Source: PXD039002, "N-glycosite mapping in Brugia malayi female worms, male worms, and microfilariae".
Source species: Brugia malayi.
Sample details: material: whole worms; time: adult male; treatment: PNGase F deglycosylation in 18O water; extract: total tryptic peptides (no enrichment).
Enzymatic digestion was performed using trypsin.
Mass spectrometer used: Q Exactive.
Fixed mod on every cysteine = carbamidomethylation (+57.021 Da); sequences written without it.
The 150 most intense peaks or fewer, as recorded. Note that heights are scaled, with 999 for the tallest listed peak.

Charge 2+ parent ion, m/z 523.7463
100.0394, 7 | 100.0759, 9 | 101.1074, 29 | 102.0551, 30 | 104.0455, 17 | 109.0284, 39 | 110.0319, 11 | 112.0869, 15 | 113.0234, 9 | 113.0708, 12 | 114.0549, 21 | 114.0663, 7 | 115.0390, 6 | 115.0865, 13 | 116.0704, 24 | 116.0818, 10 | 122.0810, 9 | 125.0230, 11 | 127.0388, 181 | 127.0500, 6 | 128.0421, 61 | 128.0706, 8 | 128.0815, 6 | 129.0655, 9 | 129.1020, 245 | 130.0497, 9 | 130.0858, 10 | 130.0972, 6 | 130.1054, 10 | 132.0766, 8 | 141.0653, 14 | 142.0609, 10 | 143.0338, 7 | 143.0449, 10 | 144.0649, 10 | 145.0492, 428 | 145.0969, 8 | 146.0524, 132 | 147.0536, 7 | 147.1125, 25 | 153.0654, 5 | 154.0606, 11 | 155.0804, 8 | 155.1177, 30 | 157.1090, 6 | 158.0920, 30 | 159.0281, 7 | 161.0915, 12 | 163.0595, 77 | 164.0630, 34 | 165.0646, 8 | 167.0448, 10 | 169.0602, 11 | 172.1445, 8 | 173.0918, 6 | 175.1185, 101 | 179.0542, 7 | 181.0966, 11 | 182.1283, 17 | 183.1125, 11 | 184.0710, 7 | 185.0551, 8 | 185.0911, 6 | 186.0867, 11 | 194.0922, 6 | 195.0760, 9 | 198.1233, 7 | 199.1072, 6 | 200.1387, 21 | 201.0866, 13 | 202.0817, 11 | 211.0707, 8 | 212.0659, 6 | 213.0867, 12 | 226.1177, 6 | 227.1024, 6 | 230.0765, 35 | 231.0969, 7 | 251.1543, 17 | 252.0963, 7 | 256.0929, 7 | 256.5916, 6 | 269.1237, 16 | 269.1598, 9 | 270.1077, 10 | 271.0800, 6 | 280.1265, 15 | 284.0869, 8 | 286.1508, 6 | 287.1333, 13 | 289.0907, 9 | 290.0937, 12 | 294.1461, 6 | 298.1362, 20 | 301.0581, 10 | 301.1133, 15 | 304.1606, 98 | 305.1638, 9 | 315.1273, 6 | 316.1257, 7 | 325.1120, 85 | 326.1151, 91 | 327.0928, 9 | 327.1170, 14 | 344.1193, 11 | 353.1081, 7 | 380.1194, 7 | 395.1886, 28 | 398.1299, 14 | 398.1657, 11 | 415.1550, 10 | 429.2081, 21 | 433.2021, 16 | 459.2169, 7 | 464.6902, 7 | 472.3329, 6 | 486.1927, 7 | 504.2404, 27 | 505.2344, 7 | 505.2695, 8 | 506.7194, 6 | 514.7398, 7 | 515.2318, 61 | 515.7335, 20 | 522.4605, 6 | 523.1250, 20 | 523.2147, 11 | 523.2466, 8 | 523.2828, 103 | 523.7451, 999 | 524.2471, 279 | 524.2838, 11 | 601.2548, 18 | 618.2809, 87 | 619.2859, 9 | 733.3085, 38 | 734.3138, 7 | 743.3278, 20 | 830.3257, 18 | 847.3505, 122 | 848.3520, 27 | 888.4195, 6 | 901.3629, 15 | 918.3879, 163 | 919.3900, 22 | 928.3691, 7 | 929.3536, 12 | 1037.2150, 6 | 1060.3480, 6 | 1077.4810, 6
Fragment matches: a1+ = 101.11, immonium E = 102.06, immonium R-NH3 = 112.09, y1-H2O+ = 157.11, y1-NH3+ = 158.09, a2+ = 172.14, y1+ = 175.12, b2-H2O+ = 182.13, b2-NH3+ = 183.11, b2+ = 200.14, y2-H2O+ = 286.15, y2-NH3+ = 287.13, int AND = 301.11, y2+ = 304.16, y2+ isotope = 305.16, int NAE = 315.13, int NDN = 344.12, int ANDN = 415.16, b4+ = 429.21, y3+ = 433.20, y4+ = 504.24, precursor-H2O++ = 514.74, precursor-NH3++ = 515.23, precursor-NH3++ isotope = 515.73, precursor++ = 523.75, precursor++ isotope = 524.25, y5-NH3+ = 601.25, y5+ = 618.28, y5+ isotope = 619.29, y6+ = 733.31, y6+ isotope = 734.31, b7+ = 743.33, y7-NH3+ = 830.33, y7+ = 847.35, y7+ isotope = 848.35, y8-NH3+ = 901.36, y8+ = 918.39, y8+ isotope = 919.39
First choice: KANDNAEER (confident, 99%)
Calculated mass: 1045.4789 Da
Explained intensity: 49%
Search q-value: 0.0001
Precursor neutral mass: 1045.478 Da
Order not fixed by the main ion series: none